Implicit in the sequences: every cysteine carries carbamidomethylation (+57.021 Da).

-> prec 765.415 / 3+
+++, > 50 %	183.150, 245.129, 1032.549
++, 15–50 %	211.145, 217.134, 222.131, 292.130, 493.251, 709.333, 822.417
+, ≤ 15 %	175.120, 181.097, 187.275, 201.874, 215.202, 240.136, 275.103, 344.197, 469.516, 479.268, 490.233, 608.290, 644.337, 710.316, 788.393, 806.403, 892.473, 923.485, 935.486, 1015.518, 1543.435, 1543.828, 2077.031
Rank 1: YQIGSIGSIPFVPLLTDNFGR [90%]
Modifications: none
Backbone bonds with an ion: 9 of 20
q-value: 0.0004
Cleavage: one end was not made by the enzyme
Residues whose order the peaks leave open: Y1-Q2, I3-S8, I9-V12, N18-G20
Identified fragments:
1032.549 → y9
183.150 → internal-IP-CO
245.129 → internal-PF
211.145 → internal-IP
822.417 → y7
217.134 → internal-PF-CO
292.130 → b2
709.333 → y6
493.251 → y4
175.120 → y1
788.393 → b8-H2O
935.486 → y8
275.103 → b2-NH3
644.337 → b6-H2O
344.197 → internal-PFV
806.403 → b8
608.290 → y5
1015.518 → y9-NH3

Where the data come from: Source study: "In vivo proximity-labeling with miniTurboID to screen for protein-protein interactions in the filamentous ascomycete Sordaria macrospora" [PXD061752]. The biological source of the sample is Sordaria macrospora. Mycelium grown 3 days in BMM, biotin pulse; lysis, Strep-Tactin affinity capture of biotinylated proteins, SDS-PAGE, in-gel trypsin digestion, C18 StageTips; nanoLC C18 on Q Exactive HF, data-dependent top10 HCD; MaxQuant LFQ. Digestion enzyme: trypsin. Acquisition instrument: Q Exactive HF. Multiply charged fragments may be listed at their singly charged m/z, since the data were charge-deconvoluted.